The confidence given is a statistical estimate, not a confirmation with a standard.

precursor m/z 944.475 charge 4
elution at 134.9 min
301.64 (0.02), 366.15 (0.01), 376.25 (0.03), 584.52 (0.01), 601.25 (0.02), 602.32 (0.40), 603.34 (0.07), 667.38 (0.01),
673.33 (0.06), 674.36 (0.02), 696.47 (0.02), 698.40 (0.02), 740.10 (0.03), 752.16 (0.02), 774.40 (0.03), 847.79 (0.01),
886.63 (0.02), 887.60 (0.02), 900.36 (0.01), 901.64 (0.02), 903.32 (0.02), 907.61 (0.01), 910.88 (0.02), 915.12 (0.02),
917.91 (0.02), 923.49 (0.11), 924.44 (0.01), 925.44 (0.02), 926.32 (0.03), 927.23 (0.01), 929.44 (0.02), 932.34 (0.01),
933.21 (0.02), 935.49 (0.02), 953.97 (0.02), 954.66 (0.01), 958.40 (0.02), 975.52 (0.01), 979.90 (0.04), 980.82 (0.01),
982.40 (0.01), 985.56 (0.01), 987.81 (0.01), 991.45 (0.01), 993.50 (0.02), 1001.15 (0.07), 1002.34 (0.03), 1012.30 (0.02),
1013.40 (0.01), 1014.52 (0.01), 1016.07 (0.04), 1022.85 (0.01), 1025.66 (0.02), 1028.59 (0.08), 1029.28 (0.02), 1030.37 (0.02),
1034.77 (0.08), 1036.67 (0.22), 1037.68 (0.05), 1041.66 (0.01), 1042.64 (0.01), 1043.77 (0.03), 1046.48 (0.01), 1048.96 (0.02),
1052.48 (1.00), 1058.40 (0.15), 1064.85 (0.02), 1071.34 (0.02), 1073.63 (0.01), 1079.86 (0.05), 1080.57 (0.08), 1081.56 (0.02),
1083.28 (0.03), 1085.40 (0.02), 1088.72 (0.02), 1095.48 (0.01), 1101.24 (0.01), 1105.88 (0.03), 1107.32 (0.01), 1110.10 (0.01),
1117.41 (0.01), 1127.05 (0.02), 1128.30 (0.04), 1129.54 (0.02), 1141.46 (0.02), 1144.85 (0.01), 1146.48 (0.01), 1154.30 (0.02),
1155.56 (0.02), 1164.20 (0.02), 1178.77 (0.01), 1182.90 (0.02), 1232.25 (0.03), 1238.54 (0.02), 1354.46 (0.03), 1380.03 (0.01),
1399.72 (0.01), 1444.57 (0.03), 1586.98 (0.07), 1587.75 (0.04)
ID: (tmt)-SVGGSEHPPQWSPNGVLLSPEDEEELTAPEK(tmt) isolated at M+1 25% / (tmt)-SVGGSEHPPQWSPN(deam)GVLLSPEDEEELTAPEK(tmt) 10%
Precursor neutral mass: 3773.871 Da (M+1 peak)
Explained peaks under the best match:
376.25: y1
602.32: y3
673.33: y4
774.40: y5
696.47: b11^2
740.10: b12^2
923.49: b16^2
979.90: b17^2
1036.67: b18^2
1586.98: b28^2
674.36: y4 M+1

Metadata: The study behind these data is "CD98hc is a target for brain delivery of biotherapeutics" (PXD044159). This one is from Homo sapiens. Protease for the digest: trypsin. Note that the data were acquired on Orbitrap Fusion with CID fragmentation. Low-resolution MS/MS; allow 0.5 m/z on fragment masses.